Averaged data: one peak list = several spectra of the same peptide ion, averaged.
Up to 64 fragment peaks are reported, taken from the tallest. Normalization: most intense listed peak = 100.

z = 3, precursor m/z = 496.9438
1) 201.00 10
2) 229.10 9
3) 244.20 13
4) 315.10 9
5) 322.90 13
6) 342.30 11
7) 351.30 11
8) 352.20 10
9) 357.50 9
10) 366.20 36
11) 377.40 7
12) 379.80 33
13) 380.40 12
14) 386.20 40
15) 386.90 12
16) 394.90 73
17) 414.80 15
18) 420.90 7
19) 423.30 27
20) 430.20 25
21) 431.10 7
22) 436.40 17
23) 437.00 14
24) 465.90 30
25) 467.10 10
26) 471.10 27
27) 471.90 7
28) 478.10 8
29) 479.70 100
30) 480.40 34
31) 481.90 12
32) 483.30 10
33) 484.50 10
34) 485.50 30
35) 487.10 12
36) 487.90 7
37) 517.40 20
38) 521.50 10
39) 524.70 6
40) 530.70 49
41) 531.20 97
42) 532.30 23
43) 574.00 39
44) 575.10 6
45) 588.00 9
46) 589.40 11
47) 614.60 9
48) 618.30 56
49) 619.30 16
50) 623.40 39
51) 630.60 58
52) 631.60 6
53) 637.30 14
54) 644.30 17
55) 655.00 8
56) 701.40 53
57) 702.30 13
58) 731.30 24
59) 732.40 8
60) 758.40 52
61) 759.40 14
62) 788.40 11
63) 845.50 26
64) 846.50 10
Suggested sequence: RFSLNLGGITDAPK
Estimated confidence: 0.99
Molecular formula: C66H109N19O20; Backbone bonds with an ion: 8 of 13; Protein's organism: Rattus norvegicus; Residues whose order the peaks leave open: R1-N5, P13-K14
Annotation: y2+ at 244.20, y3+ at 315.10, y6++ at 322.90, y7++ at 351.30, b6++ at 366.20, y8++ at 379.80, b7++ at 394.90, b8++ at 423.30, y4+ at 430.20, y4+ isotope at 431.10, y9++ at 436.40, b9++ at 479.70, b10++ at 530.70, y5+ at 531.20, y5+ isotope at 532.30, b11++ at 588.00, b5+ at 618.30, b5+ isotope at 619.30, b12++ at 623.40, y6+ at 644.30, y7+ at 701.40, y7+ isotope at 702.30, b6+ at 731.30, b6+ isotope at 732.40, y8+ at 758.40, y8+ isotope at 759.40, b7+ at 788.40, b8+ at 845.50, b8+ isotope at 846.50

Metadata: The sample was prepared from Rattus norvegicus. Fragment ions were generated by CID. Fragments were measured at unit resolution, so match them within 0.5 m/z.